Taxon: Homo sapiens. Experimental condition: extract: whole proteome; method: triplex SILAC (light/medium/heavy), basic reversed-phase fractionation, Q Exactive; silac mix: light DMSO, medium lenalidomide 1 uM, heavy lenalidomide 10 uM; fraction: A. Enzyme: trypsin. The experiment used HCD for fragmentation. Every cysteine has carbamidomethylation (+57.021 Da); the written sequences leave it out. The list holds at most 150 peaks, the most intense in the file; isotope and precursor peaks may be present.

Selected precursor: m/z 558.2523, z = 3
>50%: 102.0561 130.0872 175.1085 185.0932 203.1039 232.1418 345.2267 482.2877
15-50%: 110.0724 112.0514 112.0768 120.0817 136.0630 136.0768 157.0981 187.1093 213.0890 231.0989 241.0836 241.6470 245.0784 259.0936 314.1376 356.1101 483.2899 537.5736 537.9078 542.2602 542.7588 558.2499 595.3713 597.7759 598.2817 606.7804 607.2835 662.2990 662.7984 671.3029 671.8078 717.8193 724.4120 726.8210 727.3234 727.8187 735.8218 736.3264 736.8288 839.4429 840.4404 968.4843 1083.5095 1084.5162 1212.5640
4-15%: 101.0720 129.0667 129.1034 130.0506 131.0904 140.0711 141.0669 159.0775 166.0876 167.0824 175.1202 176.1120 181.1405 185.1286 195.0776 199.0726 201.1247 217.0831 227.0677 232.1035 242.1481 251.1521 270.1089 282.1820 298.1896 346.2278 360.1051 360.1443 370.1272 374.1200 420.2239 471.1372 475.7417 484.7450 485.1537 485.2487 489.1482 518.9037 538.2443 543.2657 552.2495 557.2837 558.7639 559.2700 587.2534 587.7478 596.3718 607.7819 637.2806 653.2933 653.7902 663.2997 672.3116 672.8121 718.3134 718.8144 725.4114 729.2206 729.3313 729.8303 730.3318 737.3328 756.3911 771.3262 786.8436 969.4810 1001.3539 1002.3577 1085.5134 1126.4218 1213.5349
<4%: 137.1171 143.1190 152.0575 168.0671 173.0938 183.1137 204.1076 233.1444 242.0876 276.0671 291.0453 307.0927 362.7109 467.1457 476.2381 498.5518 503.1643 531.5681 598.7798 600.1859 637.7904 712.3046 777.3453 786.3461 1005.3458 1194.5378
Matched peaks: y1 (175.1202), y2 (232.1418), y3 (345.2267), y4 (482.2877), y4^2+ (241.6470), y5 (595.3713), y5^2+ (298.1896), y6 (724.4120), y6^2+ (362.7109), y7 (839.4429), y7^2+ (420.2239), y8 (968.4843), y8^2+ (484.7450), y9 (1083.5095), y9^2+ (542.2602), y10 (1212.5640), y10^2+ (606.7804), y11^2+ (671.3029), y12^2+ (735.8218), y13^2+ (786.3461), b2 (203.1039), y8-18^2+ (475.7417), y10-18 (1194.5378), y10-18^2+ (597.7759), y11-18^2+ (662.2990), y12-18^2+ (726.8210), y13-18^2+ (777.3453), b2-18 (185.0932), b3-18 (314.1376), b12-18^2+ (712.3046), a2 (175.1085), prec-18^3+ (552.2495), prec^3+ (558.2499), internal-TE-18 (213.0890), internal-ED-28 (217.0831), internal-ED-18 (227.0677), internal-TE (231.0989), internal-EE-18 (241.0836), internal-ED (245.0784), internal-LH (251.1521), internal-EE (259.0936), internal-EED-18 (356.1101), internal-DED (360.1051), internal-TEE (360.1443), internal-EED (374.1200), internal-EDED (489.1482), internal-EEED (503.1643), immonium E (102.0561), immonium H (110.0724), a2 13C (176.1120), b2 13C (204.1076), internal-TE 13C (232.1035), y2 13C (233.1444), internal-EE-18 13C (242.0876), y4^2+ 13C (242.1481), y3 13C (346.2278), y4 13C (483.2899), y8^2+ 13C (485.2487), y9^2+ 13C (542.7588), y9^2+ 13C2 (543.2657), y5 13C (596.3718), y10-18^2+ 13C (598.2817), y10-18^2+ 13C2 (598.7798), y10^2+ 13C (607.2835), y10^2+ 13C2 (607.7819), y11-18^2+ 13C (662.7984), y11-18^2+ 13C2 (663.2997), y11^2+ 13C (671.8078), y11^2+ 13C2 (672.3116), y11^2+ 13C3 (672.8121), y6 13C (725.4114), y12-18^2+ 13C (727.3234), y12-18^2+ 13C2 (727.8187), y12^2+ 13C (736.3264), y12^2+ 13C2 (736.8288), y12^2+ 13C3 (737.3328), y7 13C (840.4404), y8 13C (969.4810), y9 13C (1084.5162), y9 13C2 (1085.5134)
Interpretation: TTEEEDEDELHIGR
Posterior probability: 99%
Bonds covered: 13 of 13 | Protein: Low-density lipoprotein receptor-related protein 8 (LRP8, Q14114) | Location: 869-882 | Protein's organism: Homo sapiens | Observed mass: 1671.735 Da